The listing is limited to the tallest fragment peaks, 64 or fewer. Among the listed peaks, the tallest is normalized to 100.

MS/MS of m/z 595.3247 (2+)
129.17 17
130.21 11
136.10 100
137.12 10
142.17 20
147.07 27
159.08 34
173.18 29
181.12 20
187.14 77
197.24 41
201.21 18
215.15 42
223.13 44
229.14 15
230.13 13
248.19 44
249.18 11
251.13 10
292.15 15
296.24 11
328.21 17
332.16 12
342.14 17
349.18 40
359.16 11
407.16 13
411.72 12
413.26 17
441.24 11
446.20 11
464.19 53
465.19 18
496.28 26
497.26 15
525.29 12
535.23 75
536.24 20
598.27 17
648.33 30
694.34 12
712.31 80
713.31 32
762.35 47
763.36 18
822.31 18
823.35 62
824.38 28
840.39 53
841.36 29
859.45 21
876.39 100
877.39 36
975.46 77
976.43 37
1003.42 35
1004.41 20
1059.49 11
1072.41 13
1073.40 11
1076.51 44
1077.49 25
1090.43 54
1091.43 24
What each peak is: 147.07 y1 | 248.19 y2 | 464.19 y4 | 535.23 y5 | 648.33 y6 | 762.35 y7 | 876.39 y8 | 975.46 y9 | 1076.51 y10 | 215.15 b2 | 359.16 y3-H2O | 446.20 y4-H2O | 1059.49 y10-NH3 | 296.24 b3-H2O | 525.29 b5-NH3 | 187.14 a2 | 465.19 y4 13C | 536.24 y5 13C | 763.36 y7 13C | 877.39 y8 13C | 976.43 y9 13C | 1077.49 y10 13C
Best match: ITVNNLASETK (99%)
Modified residues: none; Matched intensity: 43%; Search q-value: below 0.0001; Protein: Uncharacterized protein (Tery_1943, Q113X7); Position in protein: 194-204; Taxon: Trichodesmium erythraeum; Measured neutral mass: 1188.635 Da; Order not fixed by the main ion series: S8-E9

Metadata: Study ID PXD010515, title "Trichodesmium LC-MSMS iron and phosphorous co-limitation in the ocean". Sample source (organism): Trichodesmium erythraeum IMS101. Experimental condition: strain: IMS101. The protease here was trypsin. Spectrometer: Orbitrap Fusion. Fragment tolerance: 0.5 m/z.